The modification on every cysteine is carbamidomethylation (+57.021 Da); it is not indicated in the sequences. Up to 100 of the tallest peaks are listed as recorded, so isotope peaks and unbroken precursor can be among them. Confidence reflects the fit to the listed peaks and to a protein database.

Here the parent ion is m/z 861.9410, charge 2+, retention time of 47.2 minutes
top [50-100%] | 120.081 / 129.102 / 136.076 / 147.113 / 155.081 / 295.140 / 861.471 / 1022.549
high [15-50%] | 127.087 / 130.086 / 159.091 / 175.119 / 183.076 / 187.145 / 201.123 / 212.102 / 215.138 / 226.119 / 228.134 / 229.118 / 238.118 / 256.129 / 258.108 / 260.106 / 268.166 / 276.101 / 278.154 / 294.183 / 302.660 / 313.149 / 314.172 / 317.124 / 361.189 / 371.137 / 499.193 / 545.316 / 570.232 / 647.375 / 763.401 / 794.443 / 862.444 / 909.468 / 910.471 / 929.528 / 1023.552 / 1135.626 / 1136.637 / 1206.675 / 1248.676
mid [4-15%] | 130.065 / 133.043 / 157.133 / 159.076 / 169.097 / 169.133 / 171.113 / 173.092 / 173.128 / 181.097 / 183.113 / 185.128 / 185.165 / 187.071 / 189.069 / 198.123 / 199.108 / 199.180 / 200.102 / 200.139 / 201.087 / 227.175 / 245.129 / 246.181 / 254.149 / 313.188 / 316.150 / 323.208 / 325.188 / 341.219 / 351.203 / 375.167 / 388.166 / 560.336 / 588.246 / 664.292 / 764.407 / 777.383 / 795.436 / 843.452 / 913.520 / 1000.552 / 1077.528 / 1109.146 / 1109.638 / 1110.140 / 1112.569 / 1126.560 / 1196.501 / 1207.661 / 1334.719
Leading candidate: EAGMQALLDFSSNLVK
ID confidence: firm, 99%
PTMs: none; Calculated mass: 1721.8658 Da; Error: +0.9 ppm; Precursor neutral mass: 1721.867 Da; Order not shown by the fragments: E1-A2, S12-L14
Interpreted peaks:
y1-H2O 129.102
immonium F 120.081
y1 147.113
y9 1022.549
y8 909.468
b3 258.108
y1-NH3 130.086
b6-H2O 570.232
y10 1135.626
y7 794.443
y11 1206.675
b4-H2O 371.137
b2-H2O 183.076
y9 isotope 1023.552
y6 647.375
b5-H2O 499.193
y8 isotope 910.471
y10 isotope 1136.637
internal AGM 260.106
a2 173.092
internal AGMQ 388.166
y5 560.336
y2 246.181
b2 201.087
internal QAL 313.188
b6 588.246
y12 1334.719

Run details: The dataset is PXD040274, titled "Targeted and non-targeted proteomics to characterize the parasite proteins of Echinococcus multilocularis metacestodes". The biological source of the sample is Echinococcus multilocularis. Sample conditions: material: metacestode vesicle tissue; method: nanoLC C18, Q Exactive, data-dependent label-free. The protein sample was treated with trypsin for digestion. Peptide fragmentation: HCD.